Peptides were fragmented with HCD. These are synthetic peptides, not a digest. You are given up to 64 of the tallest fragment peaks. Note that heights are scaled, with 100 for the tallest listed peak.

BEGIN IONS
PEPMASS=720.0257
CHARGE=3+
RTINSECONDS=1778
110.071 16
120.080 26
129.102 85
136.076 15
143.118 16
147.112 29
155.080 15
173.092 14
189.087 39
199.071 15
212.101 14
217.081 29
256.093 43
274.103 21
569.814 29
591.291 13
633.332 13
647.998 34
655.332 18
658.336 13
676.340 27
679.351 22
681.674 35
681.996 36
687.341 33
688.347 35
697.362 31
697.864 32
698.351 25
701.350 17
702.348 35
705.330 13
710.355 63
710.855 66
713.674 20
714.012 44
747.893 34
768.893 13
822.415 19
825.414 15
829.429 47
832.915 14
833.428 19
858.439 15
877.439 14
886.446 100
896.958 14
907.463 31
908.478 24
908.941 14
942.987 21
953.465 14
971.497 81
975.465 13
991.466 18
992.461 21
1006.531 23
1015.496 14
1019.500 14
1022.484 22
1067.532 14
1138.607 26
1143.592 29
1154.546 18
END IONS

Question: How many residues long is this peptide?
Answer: 18 residues long.

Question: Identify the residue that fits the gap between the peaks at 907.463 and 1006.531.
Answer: Here the gap is 99.068, a match for valine (V) with its residue mass of 99.068.

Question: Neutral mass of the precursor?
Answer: Using (m/z − 1.00728) × 3, the mass is 2157.055 Da.

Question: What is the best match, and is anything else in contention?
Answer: DTGLNYTHLHVETPRNYK (0.99)

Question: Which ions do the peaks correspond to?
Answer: 147.112 -> y(1); 907.463 -> y(7); 1006.531 -> y(8); 1143.592 -> y(9); 697.362 -> y(11)^2; 747.893 -> y(12)^2; 829.429 -> y(13)^2; 886.446 -> y(14)^2; 942.987 -> y(15)^2; 971.497 -> y(16)^2; 647.998 -> y(16)^3; 217.081 -> b(2); 274.103 -> b(3); 129.102 -> y(1)-H2O; 877.439 -> y(14)-H2O^2; 199.071 -> b(2)-H2O; 256.093 -> b(3)-H2O; 189.087 -> a(2); 110.071 -> Imm-H; 136.076 -> Imm-Y; 697.864 -> y(11)^2 M+1